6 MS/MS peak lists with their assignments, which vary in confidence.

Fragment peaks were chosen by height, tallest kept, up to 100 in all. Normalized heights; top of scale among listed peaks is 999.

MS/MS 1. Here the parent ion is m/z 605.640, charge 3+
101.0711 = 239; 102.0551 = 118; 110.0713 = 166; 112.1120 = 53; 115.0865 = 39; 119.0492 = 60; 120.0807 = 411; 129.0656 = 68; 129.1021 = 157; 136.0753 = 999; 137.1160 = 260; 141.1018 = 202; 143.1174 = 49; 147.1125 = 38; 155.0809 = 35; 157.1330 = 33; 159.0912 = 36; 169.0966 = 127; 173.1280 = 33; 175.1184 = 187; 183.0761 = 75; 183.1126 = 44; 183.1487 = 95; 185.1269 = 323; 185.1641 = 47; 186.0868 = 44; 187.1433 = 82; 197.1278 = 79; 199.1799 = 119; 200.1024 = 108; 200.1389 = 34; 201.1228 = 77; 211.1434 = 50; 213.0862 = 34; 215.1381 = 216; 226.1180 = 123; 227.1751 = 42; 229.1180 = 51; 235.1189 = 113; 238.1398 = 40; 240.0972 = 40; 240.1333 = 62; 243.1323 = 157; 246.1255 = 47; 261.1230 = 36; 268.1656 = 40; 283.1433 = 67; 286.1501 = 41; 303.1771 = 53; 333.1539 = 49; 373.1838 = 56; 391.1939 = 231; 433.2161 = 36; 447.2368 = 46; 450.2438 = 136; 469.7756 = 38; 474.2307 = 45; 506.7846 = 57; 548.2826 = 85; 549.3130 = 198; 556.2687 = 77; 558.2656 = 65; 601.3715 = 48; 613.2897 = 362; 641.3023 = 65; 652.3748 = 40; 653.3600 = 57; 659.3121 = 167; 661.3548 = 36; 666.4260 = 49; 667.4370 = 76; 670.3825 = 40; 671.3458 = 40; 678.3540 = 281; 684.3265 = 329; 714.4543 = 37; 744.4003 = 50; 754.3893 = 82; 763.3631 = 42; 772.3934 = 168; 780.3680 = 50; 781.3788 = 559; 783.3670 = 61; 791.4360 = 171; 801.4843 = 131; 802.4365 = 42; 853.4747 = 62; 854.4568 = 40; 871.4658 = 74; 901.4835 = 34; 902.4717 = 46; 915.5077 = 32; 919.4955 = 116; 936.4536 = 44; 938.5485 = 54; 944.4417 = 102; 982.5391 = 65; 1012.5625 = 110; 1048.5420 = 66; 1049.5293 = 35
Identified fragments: 185.1269 y1 +R(+10) | 556.2687 y5 | 613.2897 y6 +G | 684.3265 y7 +A | 781.3788 y8 +P | 391.1939 y8^2+ | 944.4417 y9 +Y | 671.3458 y13^2+ | 474.2307 b4 | 659.3121 b6 +GQ | 772.3934 b7 +L | 871.4658 b8 +V | 763.3631 y8-18 | 641.3023 b6-18 | 754.3893 b7-18 | 744.4003 a7 | 186.0868 internal AGG | 226.1180 internal PAG | 333.1539 internal QFG | 373.1838 internal PQF | 558.2656 internal PQFGQ | 101.0711 immonium Q | 120.0807 immonium F | 136.0753 immonium Y
Sequence: TPQFGQLVYPAGGAQDR(+10), 99%
Mods: a heavy SILAC label on R17
Elemental formula: C74[13C]6H121N19[15N]4O25
Calculated monoisotopic mass: 1813.8987 Da
Taxon: Homo sapiens
Measured neutral mass: 1813.898 Da

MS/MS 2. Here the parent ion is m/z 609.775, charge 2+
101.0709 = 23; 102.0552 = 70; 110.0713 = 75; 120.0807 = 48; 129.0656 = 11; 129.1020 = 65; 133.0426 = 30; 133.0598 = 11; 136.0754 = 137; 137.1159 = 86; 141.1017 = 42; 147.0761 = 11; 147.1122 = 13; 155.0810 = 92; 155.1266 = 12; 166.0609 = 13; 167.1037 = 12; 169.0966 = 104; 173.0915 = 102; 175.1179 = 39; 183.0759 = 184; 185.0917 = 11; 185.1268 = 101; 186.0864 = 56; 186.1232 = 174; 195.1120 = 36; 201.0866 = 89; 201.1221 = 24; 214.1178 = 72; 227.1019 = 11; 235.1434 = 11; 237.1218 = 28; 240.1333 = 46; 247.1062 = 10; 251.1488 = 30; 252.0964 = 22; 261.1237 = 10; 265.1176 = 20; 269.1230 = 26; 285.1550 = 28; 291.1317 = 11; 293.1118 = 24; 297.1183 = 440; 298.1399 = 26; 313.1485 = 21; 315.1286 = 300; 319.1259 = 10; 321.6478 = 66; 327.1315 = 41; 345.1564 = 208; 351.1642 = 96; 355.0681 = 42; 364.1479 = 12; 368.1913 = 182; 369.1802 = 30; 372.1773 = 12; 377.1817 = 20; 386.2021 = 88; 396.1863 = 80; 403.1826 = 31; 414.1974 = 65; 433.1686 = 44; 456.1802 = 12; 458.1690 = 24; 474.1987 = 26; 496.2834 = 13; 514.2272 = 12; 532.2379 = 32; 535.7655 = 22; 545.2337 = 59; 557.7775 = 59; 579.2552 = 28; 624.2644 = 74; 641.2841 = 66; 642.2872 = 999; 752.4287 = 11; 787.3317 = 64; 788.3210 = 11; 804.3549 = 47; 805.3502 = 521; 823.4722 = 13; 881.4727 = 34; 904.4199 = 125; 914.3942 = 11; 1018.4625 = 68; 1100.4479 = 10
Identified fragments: 185.1268 y1 +R(+10) | 345.1564 y2 +C(cam) | 474.1987 y3 +E | 545.2337 y4 +A | 642.2872 y5 +P | 321.6478 y5^2+ | 805.3502 y6 +Y | 403.1826 y6^2+ | 904.4199 y7 +V | 1018.4625 y8 +N | 201.0866 b2 +EA | 315.1286 b3 +N | 414.1974 b4 +V | 788.3210 y6-17 | 183.0759 b2-18 | 297.1183 b3-18 | 396.1863 b4-18 | 102.0552 a1 | 173.0915 a2 | 386.2021 a4 | 141.1017 internal PA-28 | 169.0966 internal PA | 186.0864 internal AN | 186.1232 internal NV-28 | 214.1178 internal NV | 261.1237 internal YP | 285.1550 internal ANV | 298.1399 internal PAE | 377.1817 internal NVY | 458.1690 internal PAEC(cam) | 133.0426 immonium C(cam) | 136.0754 immonium Y
Sequence: EANVYPAEC(cam)R(+10), 99%
Mods: carbamidomethylation on C9 and a heavy SILAC label on R10
Elemental formula: C44[13C]6H77N11[15N]4O18S
Calculated monoisotopic mass: 1217.5374 Da
Taxon: Homo sapiens
Measured neutral mass: 1217.535 Da

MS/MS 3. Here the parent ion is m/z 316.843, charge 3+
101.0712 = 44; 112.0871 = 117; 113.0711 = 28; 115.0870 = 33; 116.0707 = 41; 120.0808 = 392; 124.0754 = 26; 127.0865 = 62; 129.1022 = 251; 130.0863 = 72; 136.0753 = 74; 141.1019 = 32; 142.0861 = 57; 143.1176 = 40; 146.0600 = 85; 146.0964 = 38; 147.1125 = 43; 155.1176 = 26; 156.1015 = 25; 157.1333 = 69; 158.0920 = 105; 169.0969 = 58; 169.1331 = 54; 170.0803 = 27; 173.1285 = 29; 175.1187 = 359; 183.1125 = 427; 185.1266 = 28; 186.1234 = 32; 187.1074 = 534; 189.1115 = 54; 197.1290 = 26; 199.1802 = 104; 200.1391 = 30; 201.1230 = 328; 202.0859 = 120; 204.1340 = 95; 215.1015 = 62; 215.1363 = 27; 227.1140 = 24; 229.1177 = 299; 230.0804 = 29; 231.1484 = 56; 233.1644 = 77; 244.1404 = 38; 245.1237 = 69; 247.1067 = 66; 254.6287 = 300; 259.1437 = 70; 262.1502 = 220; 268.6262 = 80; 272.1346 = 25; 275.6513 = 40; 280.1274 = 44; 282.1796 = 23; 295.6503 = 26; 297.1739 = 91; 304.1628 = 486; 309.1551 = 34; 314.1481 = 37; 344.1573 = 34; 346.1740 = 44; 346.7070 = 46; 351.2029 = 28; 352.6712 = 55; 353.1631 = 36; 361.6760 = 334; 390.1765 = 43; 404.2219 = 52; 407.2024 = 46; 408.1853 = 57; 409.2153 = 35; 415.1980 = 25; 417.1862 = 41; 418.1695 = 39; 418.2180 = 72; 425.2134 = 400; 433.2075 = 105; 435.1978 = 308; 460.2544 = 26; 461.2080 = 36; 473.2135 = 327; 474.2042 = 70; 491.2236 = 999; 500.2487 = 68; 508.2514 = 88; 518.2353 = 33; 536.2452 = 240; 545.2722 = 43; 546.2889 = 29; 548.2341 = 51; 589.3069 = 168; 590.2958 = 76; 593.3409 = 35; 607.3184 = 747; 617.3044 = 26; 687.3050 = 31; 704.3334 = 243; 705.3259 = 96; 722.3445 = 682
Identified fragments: 185.1266 y1 +R(+10) | 460.2544 y4 +GFA | 607.3184 y5 +F | 304.1628 y5^2+ | 722.3445 y6 +D | 361.6760 y6^2+ | 418.2180 y7^2+ +I | 546.2889 b5 | 590.2958 y5-17 | 295.6503 y5-17^2+ | 704.3334 y6-18 | 352.6712 y6-18^2+ | 353.1631 y6-17^2+ | 409.2153 y7-18^2+ | 199.1802 a2 | 433.2075 internal IDFG | 120.0808 immonium F
Sequence: IIDFGFAR(+10), 80%; alternatively LLAAFEER, 5%
The fragments do not clearly separate these candidates.
Measured neutral mass: 947.507 Da

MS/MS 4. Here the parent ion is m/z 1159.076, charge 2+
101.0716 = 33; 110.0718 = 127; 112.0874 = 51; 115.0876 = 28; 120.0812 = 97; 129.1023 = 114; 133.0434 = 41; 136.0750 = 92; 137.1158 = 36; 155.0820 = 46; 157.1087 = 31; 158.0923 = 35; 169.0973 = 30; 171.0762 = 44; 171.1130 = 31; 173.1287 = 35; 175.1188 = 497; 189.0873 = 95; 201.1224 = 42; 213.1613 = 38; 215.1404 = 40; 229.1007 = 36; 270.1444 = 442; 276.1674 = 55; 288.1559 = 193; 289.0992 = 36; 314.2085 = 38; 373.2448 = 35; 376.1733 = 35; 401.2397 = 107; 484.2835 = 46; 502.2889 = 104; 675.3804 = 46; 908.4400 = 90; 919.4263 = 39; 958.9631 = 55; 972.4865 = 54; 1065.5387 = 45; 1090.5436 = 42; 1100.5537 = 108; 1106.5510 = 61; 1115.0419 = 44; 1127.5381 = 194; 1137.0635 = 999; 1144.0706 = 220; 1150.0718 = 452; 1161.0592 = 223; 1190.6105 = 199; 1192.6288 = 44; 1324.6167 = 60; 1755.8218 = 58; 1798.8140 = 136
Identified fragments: 175.1188 y1 +R | 276.1674 y2 +T | 675.3804 y6 | 1190.6105 y11 | 908.4400 y16^2+ | 958.9631 y17^2+ +T | 189.0873 b2 +ST | 288.1559 b3 +V | 401.2397 b4 +L | 502.2889 b5 +T | 1127.5381 b10 | 157.1087 y1-18 | 158.0923 y1-17 | 1324.6167 y12-17 | 1106.5510 y20-18^2+ | 171.0762 b2-18 | 270.1444 b3-18 | 373.2448 a4 | 1150.0718 precursor-18^2+ | 173.1287 internal TV-28 | 201.1224 internal TV | 213.1613 internal VL | 215.1404 internal LT | 229.1007 internal PM | 314.2085 internal TVL | 101.0716 immonium Q | 112.0874 immonium R-17 | 120.0812 immonium F
Sequence: STVLTPMFVETQASQGTLQTR plus a sodium ion in place of a proton (+21.982 Da), site not determined, 40%
Measured neutral mass: 2316.137 Da

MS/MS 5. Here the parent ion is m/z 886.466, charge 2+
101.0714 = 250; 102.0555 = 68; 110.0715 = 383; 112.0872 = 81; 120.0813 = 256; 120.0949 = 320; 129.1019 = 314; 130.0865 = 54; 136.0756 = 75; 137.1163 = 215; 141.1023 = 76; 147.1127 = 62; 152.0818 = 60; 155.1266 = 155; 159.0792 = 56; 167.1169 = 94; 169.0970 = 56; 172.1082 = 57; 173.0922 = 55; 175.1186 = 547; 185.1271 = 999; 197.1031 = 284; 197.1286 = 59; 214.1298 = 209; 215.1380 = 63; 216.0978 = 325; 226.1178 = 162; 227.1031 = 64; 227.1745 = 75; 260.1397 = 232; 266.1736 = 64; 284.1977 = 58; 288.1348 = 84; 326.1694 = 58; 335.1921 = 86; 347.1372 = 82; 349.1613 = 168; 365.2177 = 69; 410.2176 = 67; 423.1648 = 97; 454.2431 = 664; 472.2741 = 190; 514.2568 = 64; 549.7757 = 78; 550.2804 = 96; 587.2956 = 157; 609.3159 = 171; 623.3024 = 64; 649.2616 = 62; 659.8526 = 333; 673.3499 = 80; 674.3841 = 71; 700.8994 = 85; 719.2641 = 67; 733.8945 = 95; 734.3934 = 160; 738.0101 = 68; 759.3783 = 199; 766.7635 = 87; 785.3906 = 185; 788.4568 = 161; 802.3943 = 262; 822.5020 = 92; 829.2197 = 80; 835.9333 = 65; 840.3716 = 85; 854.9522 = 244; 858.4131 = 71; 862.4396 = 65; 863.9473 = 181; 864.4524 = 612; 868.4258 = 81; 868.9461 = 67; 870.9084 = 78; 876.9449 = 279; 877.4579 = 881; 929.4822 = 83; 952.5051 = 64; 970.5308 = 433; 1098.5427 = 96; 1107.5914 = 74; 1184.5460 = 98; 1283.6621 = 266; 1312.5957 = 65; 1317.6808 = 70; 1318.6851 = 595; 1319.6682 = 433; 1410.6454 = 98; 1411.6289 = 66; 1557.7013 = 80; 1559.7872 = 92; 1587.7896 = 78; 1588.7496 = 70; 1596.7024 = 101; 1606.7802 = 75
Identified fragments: 185.1271 y1 +R(+10) | 284.1977 y2 +V | 674.3841 y6 | 970.5308 y9 +PQA | 1107.5914 y10 +H | 1318.6851 y12 +PN | 659.8526 y12^2+ | 835.9333 y14^2+ +WR(+10) | 288.1348 b2 +TW | 454.2431 b3 +R(+10) | 802.3943 b6 +PNH | 514.2568 b8^2+ +PQ | 1098.5427 b9 +A | 549.7757 b9^2+ | 623.3024 b10^2+ +F | 1587.7896 b14 | 167.1169 y1-18 | 733.8945 y13-18^2+ | 734.3934 y13-17^2+ | 785.3906 b14-18^2+ | 260.1397 a2 | 877.4579 precursor-18^2+ | 349.1613 internal PNH | 101.0714 immonium Q | 110.0715 immonium H | 120.0813 immonium F | 550.2804 b9^2+ iso1
Sequence: TWR(+10)PNHPQAFVGSVR(+10), 99%
Mods: a heavy SILAC label on R3 and a heavy SILAC label on R15
Elemental formula: C67[13C]12H118N18[15N]8O20
Calculated monoisotopic mass: 1770.9181 Da
Taxon: Homo sapiens
Measured neutral mass: 1770.917 Da

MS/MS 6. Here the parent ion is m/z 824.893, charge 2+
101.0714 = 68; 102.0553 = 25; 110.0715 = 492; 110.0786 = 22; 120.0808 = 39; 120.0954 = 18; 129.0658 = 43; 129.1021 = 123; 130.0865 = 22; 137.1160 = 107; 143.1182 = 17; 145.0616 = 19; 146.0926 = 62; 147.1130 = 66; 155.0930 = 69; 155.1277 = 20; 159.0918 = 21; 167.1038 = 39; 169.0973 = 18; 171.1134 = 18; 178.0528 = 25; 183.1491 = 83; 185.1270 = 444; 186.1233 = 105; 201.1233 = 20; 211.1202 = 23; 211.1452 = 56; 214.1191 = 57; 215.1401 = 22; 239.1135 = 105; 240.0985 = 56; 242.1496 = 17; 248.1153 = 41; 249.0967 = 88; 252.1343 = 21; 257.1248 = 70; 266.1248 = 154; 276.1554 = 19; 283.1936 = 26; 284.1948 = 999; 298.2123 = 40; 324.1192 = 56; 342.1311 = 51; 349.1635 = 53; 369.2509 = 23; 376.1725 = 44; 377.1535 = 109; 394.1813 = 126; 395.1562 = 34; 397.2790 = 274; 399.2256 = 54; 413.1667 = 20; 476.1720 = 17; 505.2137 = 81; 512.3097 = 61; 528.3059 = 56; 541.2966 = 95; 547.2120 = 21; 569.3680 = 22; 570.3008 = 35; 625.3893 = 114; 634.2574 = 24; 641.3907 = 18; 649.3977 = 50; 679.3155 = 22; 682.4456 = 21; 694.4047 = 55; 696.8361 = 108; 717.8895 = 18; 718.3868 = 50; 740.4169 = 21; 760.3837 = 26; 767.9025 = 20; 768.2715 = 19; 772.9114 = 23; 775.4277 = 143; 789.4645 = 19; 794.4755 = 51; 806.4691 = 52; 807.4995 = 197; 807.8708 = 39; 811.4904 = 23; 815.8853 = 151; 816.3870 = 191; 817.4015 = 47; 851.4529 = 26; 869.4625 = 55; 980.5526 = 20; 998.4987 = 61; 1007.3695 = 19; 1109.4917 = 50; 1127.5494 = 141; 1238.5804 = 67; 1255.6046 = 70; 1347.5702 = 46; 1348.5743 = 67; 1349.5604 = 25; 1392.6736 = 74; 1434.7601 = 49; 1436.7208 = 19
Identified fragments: 185.1270 y1 +R(+10) | 284.1948 y2 +V | 399.2256 y3 +D | 512.3097 y4 +L | 625.3893 y5 +I | 740.4169 y6 +D | 869.4625 y7 +E | 998.4987 y8 +E | 1127.5494 y9 +E | 1255.6046 y10 +Q | 1392.6736 y11 +H | 696.8361 y11^2+ | 257.1248 b2 +QQ | 394.1813 b3 +H | 851.4529 y7-18 | 1238.5804 y10-17 | 239.1135 b2-18 | 240.0985 b2-17 | 376.1725 b3-18 | 377.1535 b3-17 | 505.2137 b4-17 | 634.2574 b5-17 | 1007.3695 b8-17 | 1347.5702 b11-18 | 1348.5743 b11-17 | 101.0714 a1 | 815.8853 precursor-18^2+ | 816.3870 precursor-17^2+ | 266.1248 internal QH | 102.0553 immonium E | 110.0715 immonium H
Sequence: QQHQEEEDILDVR(+10), 99%
Mods: a heavy SILAC label on R13
Elemental formula: C61[13C]6H107N17[15N]4O27
Calculated monoisotopic mass: 1647.7728 Da
Taxon: Homo sapiens
Measured neutral mass: 1647.771 Da

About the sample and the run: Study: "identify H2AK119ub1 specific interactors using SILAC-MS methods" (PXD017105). The sample was obtained from Homo sapiens. Sample conditions: strain: HEK293T; material: nuclear extract pull-down; extract: mononucleosome pull-down, in-gel digest; bait: H2AK119ub1 mononucleosome and unmodified H2A mononucleosome mixed. Protease: trypsin. The mass spectrometer used was Q Exactive, with HCD as the fragmentation method.